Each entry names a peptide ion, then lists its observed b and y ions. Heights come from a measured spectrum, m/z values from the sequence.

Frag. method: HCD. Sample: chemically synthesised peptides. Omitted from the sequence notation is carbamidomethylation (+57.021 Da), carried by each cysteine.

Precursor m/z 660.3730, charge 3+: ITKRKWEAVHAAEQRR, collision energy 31
<pre>
- 175.119/100.0 (y(1)+)
- 230.143/46.0 (y(3)++)
- 365.701/9.9 (y(6)++)
- 434.231/52.7 (y(7)++)
- 499.335/14.1 (b(4)+)
- 519.284/63.6 (y(9)++)
- 556.832/22.1 (b(9)++)
- 588.321/15.4 (y(4)+)
- 625.362/44.7 (b(10)++)
- 659.358/24.5 (y(5)+)
- 676.845/14.9 (y(11)++)
- 730.395/19.4 (y(6)+)
- 740.892/32.2 (y(12)++)
- 760.920/22.8 (b(13)++)
- 903.000/67.0 (b(15)++)
- 942.552/15.6 (b(7)+)
- 1112.657/22.5 (b(9)+)
</pre>

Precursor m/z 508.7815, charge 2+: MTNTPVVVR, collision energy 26
<pre>
- 175.119/15.1 (y(1)+)
- 233.095/25.3 (b(2)+)
- 274.187/4.5 (y(2)+)
- 285.192/4.7 (y(5)++)
- 347.138/7.2 (b(3)+)
- 373.256/4.2 (y(3)+)
- 443.261/2.7 (y(8)++)
- 448.186/18.1 (b(4)+)
- 569.377/100.0 (y(5)+)
- 670.425/19.9 (y(6)+)
- 784.468/62.5 (y(7)+)
- 885.515/21.8 (y(8)+)
</pre>

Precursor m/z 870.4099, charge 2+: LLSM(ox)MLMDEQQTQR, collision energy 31
<pre>
- 175.119/12.8 (y(1)+)
- 227.175/13.5 (b(2)+)
- 303.178/6.6 (y(2)+)
- 314.207/8.4 (b(3)+)
- 404.225/17.0 (y(3)+)
- 461.243/5.6 (b(4)+)
- 532.284/14.6 (y(4)+)
- 592.283/14.8 (b(5)+)
- 660.342/23.5 (y(5)+)
- 705.367/5.8 (b(6)+)
- 757.326/5.0 (y(12)++)
- 789.385/32.1 (y(6)+)
- 904.412/64.8 (y(7)+)
- 1035.452/100.0 (y(8)+)
- 1148.536/52.7 (y(9)+)
- 1279.577/39.1 (y(10)+)
- 1426.612/6.3 (y(11)+)
- 1513.644/10.4 (y(12)+)
</pre>

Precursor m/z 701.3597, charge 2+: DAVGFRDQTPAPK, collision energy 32
<pre>
- 147.113/9.1 (y(1)+)
- 187.071/7.6 (b(2)+)
- 244.166/100.0 (y(2)+)
- 286.140/3.6 (b(3)+)
- 315.203/3.7 (y(3)+)
- 343.161/1.8 (b(4)+)
- 412.255/19.3 (y(4)+)
- 445.212/0.8 (b(8)++)
- 490.230/0.3 (b(5)+)
- 495.736/3.0 (b(9)++)
- 513.303/2.9 (y(5)+)
- 530.283/0.7 (y(9)++)
- 544.262/1.4 (b(10)++)
- 558.793/3.7 (y(10)++)
- 579.781/1.1 (b(11)++)
- 608.328/5.4 (y(11)++)
- 628.307/0.7 (b(12)++)
- 641.362/5.3 (y(6)+)
- 643.846/21.5 (y(12)++)
- 646.331/3.1 (b(6)+)
- 756.389/1.9 (y(7)+)
- 761.358/11.4 (b(7)+)
- 889.416/5.4 (b(8)+)
- 912.490/1.2 (y(8)+)
- 990.464/27.4 (b(9)+)
- 1059.558/1.5 (y(9)+)
- 1087.517/1.7 (b(10)+)
- 1116.580/7.6 (y(10)+)
- 1158.554/66.9 (b(11)+)
- 1215.648/1.3 (y(11)+)
</pre>

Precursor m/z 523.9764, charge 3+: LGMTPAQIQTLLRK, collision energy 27
<pre>
- 147.113/0.7 (y(1)+)
- 171.113/9.5 (b(2)+)
- 302.153/3.6 (b(3)+)
- 303.214/1.5 (y(2)+)
- 315.719/0.2 (y(5)++)
- 379.748/0.5 (y(6)++)
- 403.201/4.7 (b(4)+)
- 416.298/1.5 (y(3)+)
- 436.290/1.3 (y(7)++)
- 500.319/2.3 (y(8)++)
- 529.382/2.2 (y(4)+)
- 535.838/3.4 (y(9)++)
- 571.291/0.3 (b(6)+)
- 584.364/100.0 (y(10)++)
- 630.430/6.2 (y(5)+)
- 634.888/45.8 (y(11)++)
- 699.349/1.9 (b(7)+)
- 700.408/27.5 (y(12)++)
- 728.919/76.8 (y(13)++)
- 758.488/7.3 (y(6)+)
- 812.433/0.4 (b(8)+)
- 871.572/4.5 (y(7)+)
- 999.631/2.5 (y(8)+)
- 1070.668/1.3 (y(9)+)
- 1167.721/4.8 (y(10)+)
- 1268.769/0.3 (y(11)+)
</pre>

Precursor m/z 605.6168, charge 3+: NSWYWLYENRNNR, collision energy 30
<pre>
- 175.119/7.7 (y(1)+)
- 202.082/10.7 (b(2)+)
- 337.178/6.7 (y(5)++)
- 388.162/9.8 (b(3)+)
- 483.231/15.4 (y(7)++)
- 539.773/25.7 (y(8)++)
- 551.225/2.6 (b(4)+)
- 632.813/66.9 (y(9)++)
- 714.344/100.0 (y(10)++)
- 737.304/5.2 (b(5)+)
- 807.384/59.0 (y(11)++)
- 850.900/13.7 (y(12)++)
- 965.455/2.8 (y(7)+)
</pre>

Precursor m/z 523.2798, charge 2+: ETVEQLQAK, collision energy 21
<pre>
- 147.113/19.7 (y(1)+)
- 218.150/41.8 (y(2)+)
- 231.098/22.0 (b(2)+)
- 330.166/4.2 (b(3)+)
- 346.208/43.1 (y(3)+)
- 358.701/12.7 (y(6)++)
- 408.235/35.5 (y(7)++)
- 458.759/8.0 (y(8)++)
- 459.209/3.1 (b(4)+)
- 459.293/60.0 (y(4)+)
- 587.351/71.8 (y(5)+)
- 700.351/7.0 (b(6)+)
- 716.394/100.0 (y(6)+)
- 815.462/49.9 (y(7)+)
- 828.410/3.7 (b(7)+)
- 899.447/2.6 (b(8)+)
</pre>

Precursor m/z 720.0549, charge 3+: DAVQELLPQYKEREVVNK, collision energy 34
<pre>
- 147.113/12.0 (y(1)+)
- 187.071/50.0 (b(2)+)
- 261.156/24.0 (y(2)+)
- 286.140/19.5 (b(3)+)
- 360.224/9.6 (y(3)+)
- 414.198/4.2 (b(4)+)
- 459.293/1.7 (y(4)+)
- 543.241/6.0 (b(5)+)
- 582.822/2.9 (y(9)++)
- 588.335/1.4 (y(5)+)
- 646.852/5.7 (y(10)++)
- 656.325/2.7 (b(6)+)
- 695.378/100.0 (y(11)++)
- 744.436/5.9 (y(6)+)
- 751.920/19.2 (y(12)++)
- 808.462/13.5 (y(13)++)
- 872.983/20.4 (y(14)++)
- 873.479/25.0 (y(7)+)
- 937.013/12.1 (y(15)++)
- 986.547/3.3 (y(16)++)
- 1001.574/6.2 (y(8)+)
- 1164.637/9.3 (y(9)+)
- 1292.696/3.0 (y(10)+)
- 1389.749/22.6 (y(11)+)
</pre>

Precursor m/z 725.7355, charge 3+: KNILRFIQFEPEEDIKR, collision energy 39
<pre>
- 175.119/100.0 (y(1)+)
- 243.145/2.9 (b(2)+)
- 303.214/11.2 (y(2)+)
- 313.211/3.0 (b(5)++)
- 356.229/4.4 (b(3)+)
- 416.298/46.8 (y(3)+)
- 443.735/10.3 (y(7)++)
- 507.316/4.9 (b(8)++)
- 531.325/16.9 (y(4)+)
- 580.851/2.7 (b(9)++)
- 625.414/6.9 (b(5)+)
- 645.372/2.5 (b(10)++)
- 660.367/23.8 (y(5)+)
- 772.483/5.0 (b(6)+)
- 789.410/21.9 (y(6)+)
- 885.567/12.1 (b(7)+)
- 886.463/79.5 (y(7)+)
- 910.489/3.7 (y(14)++)
- 967.031/7.1 (y(15)++)
- 1013.625/11.8 (b(8)+)
- 1015.505/8.9 (y(8)+)
- 1024.052/18.8 (y(16)++)
- 1162.574/10.4 (y(9)+)
</pre>

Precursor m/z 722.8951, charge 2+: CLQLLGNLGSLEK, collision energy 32
<pre>
- 147.113/10.3 (y(1)+)
- 274.122/49.3 (b(2)+)
- 276.155/7.8 (y(2)+)
- 389.239/7.9 (y(3)+)
- 402.181/92.7 (b(3)+)
- 476.271/11.8 (y(4)+)
- 515.265/25.0 (b(4)+)
- 533.293/23.5 (y(5)+)
- 586.338/0.7 (y(11)++)
- 628.349/4.9 (b(5)+)
- 646.377/12.9 (y(6)+)
- 685.370/0.8 (b(6)+)
- 760.420/10.9 (y(7)+)
- 817.441/100.0 (y(8)+)
- 912.497/3.3 (b(8)+)
- 930.525/65.3 (y(9)+)
- 1043.609/43.0 (y(10)+)
- 1171.668/23.2 (y(11)+)
- 1284.752/1.3 (y(12)+)
</pre>

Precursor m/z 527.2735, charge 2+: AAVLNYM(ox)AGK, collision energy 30
<pre>
- 143.081/31.8 (b(2)+)
- 147.113/27.5 (y(1)+)
- 204.134/24.4 (y(2)+)
- 242.150/56.8 (b(3)+)
- 275.171/8.8 (y(3)+)
- 355.234/3.9 (b(4)+)
- 406.702/10.3 (y(7)++)
- 422.207/13.2 (y(4)+)
- 456.236/9.9 (y(8)++)
- 585.270/25.0 (y(5)+)
- 699.313/86.3 (y(6)+)
- 812.397/100.0 (y(7)+)
- 911.466/27.5 (y(8)+)
</pre>